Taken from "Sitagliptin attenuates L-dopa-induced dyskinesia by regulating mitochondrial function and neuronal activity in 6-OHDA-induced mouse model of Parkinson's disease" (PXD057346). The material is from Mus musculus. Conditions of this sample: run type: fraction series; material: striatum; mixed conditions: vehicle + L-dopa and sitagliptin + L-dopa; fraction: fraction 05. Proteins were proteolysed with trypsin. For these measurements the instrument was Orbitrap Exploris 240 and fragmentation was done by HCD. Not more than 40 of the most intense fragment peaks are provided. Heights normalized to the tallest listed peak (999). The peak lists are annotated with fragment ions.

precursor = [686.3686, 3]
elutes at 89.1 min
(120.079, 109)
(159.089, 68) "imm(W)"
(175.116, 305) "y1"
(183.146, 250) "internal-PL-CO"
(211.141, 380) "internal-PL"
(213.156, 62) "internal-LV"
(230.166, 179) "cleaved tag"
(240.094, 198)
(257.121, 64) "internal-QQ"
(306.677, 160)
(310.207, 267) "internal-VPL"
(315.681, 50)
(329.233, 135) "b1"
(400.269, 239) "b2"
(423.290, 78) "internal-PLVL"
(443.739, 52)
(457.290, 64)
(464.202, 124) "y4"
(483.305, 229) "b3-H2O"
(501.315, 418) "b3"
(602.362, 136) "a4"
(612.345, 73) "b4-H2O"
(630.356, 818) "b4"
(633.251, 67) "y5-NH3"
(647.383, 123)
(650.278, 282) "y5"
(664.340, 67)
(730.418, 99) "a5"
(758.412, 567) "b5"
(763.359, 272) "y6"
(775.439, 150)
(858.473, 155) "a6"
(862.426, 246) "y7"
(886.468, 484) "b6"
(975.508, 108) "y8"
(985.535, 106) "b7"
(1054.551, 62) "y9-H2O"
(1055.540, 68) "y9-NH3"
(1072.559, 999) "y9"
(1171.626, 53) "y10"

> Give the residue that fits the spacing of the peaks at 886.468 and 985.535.
Subtraction gives 99.067, which matches the residue mass of valine (V) (99.068).

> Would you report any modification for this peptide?
Yes, it bears a TMT 6/10/11-plex tag on the N-terminus.

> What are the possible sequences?
(+229.16)-VATEQQVPLVLWSSDR 0.99

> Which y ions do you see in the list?
y1, y4, y5, y6, y7, y8, y9 and y10.

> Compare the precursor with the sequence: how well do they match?
Taking 686.3791 as the calculated m/z, the error equals -15.4 ppm.